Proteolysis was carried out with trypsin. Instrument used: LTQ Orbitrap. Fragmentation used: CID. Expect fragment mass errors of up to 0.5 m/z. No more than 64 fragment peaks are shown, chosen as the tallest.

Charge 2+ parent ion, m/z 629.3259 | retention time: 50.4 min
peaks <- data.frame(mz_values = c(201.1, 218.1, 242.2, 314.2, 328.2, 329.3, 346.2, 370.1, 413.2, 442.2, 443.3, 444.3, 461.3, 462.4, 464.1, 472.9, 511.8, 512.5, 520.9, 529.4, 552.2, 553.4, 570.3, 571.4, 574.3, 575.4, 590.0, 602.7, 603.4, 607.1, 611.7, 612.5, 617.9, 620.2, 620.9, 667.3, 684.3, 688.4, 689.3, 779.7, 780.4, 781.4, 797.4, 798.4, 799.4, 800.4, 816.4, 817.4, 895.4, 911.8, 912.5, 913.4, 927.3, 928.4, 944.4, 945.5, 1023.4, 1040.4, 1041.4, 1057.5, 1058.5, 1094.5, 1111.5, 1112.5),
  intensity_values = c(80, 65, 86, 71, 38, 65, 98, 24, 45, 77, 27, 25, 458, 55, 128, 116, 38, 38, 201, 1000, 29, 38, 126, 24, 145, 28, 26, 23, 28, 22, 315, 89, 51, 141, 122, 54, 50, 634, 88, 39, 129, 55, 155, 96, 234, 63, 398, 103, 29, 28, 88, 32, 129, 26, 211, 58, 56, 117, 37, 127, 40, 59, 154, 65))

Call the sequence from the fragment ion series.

The precursor's neutral mass is 1256.637 Da, given m/z 629.3259 and charge 2+.

With water plus a proton (19.018) as the starting point, the y ladder from the C-terminus reads:
y2 218.1: +199.1 = possibly A + K/Q (order not shown)
y3 346.2: +128.1 = K/Q
y4 461.3: +115.1 = D
y5 574.3: +113.0 = L/I
y6 688.4: +114.1 = N
y7 816.4: +128.0 = K/Q
y8 944.4: +128.0 = K/Q
y9 1057.5: +113.1 = L/I
Going from the last y ion to the whole peptide (MH+): 200.1 = possibly A + E, or C + P, or L/I + S, or T + V (order not shown)

b ions, from the N-terminus, starting at a proton (1.007):
b ion 314.2: +313.2 = a stretch that the mass alone does not identify
b ion 442.2: +128.0 = K/Q
b ion 570.3: +128.1 = K/Q
b ion 684.3: +114.0 = N
b ion 797.4: +113.1 = L/I
b ion 912.5: +115.1 = D
b ion 1040.4: +127.9 = K/Q
b ion 1111.5: +71.1 = A
MH+ less water exceeds the last b ion by 128.1, corresponding to K/Q

Combined: [200.1 Da]L(K/Q)(K/Q)NLD(K/Q)A(K/Q). These steps give only the mass of each gap. Any L could be I.

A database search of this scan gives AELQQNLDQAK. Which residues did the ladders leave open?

The gap of 200.1 is AE, calculated 200.080.
Calculated mass 1256.636 Da; observed 1256.637 Da.

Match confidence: very high, 99%
Identified fragments: y(2) = 218.1; y(3) = 346.2; y(4) = 461.3; y(5) = 574.3; y(6) = 688.4; y(7) = 816.4; y(8) = 944.4; y(8)++ = 472.9; y(9) = 1057.5; y(9)++ = 529.4; b(3) = 314.2; b(4) = 442.2; b(5) = 570.3; b(6) = 684.3; b(7) = 797.4; b(8) = 912.5; b(9) = 1040.4; b(10) = 1111.5; y(3)-H2O = 328.2; y(7)-NH3 = 799.4; b(5)-H2O = 552.2; b(5)-NH3 = 553.4; b(6)-NH3 = 667.3; b(7)-NH3 = 780.4; b(8)-NH3 = 895.4; b(9)-NH3 = 1023.4; b(10)-NH3 = 1094.5; precursor-H2O++ = 620.2; y(4) M+1 = 462.4; b(5) M+1 = 571.4; y(5) M+1 = 575.4; y(6) M+1 = 689.3; b(7)-NH3 M+1 = 781.4; y(7)-NH3 M+1 = 800.4; y(7) M+1 = 817.4; b(8) M+1 = 913.4; y(8) M+1 = 945.5; b(9) M+1 = 1041.4; y(9) M+1 = 1058.5; b(10) M+1 = 1112.5